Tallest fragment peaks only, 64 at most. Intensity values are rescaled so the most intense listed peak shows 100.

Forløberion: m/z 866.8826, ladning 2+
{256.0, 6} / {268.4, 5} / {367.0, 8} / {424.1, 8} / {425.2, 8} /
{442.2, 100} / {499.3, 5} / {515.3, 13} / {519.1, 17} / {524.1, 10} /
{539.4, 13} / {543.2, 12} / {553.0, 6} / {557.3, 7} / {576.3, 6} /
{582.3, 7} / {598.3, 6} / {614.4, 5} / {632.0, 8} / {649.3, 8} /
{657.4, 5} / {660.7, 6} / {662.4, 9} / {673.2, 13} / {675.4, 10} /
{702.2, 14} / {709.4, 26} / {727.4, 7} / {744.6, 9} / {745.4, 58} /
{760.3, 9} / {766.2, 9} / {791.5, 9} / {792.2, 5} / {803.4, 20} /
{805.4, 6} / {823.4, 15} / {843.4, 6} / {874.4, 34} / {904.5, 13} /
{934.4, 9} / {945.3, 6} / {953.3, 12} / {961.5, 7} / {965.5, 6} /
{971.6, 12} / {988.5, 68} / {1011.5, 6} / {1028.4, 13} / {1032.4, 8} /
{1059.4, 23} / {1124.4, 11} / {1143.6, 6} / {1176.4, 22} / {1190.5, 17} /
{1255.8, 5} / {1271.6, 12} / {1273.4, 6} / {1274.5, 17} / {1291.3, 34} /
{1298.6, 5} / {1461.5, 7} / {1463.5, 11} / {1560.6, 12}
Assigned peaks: 442.2 y4 | 539.4 y5-H2O | 543.2 b4 | 557.3 y5 | 745.4 y7 | 823.4 y14++ | 874.4 y8 | 988.5 y9 | 1059.4 y10 | 1176.4 b10 | 1190.5 y11 | 1273.4 b11-H2O | 1274.5 b11-NH3 | 1291.3 b11
Best match: SYYEMANESTDPAVR 99%
Modifications: none | Monoisotopic mass: 1731.7410 Da | Error: +5.6 ppm | Bonds covered: 8 of 14 | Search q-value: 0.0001 | Observed mass: 1731.751 Da

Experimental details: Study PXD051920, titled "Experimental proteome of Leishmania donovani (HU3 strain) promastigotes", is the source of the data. Sample organism: Leishmania donovani. Recorded for this sample: strain: HU3; material: promastigote cells; time: mid-logarithmic growth phase; medium: RPMI with 10% fetal bovine serum and hemin. The protease here was trypsin. Measured on LTQ Orbitrap Velos. Expect fragment mass errors of up to 0.5 m/z.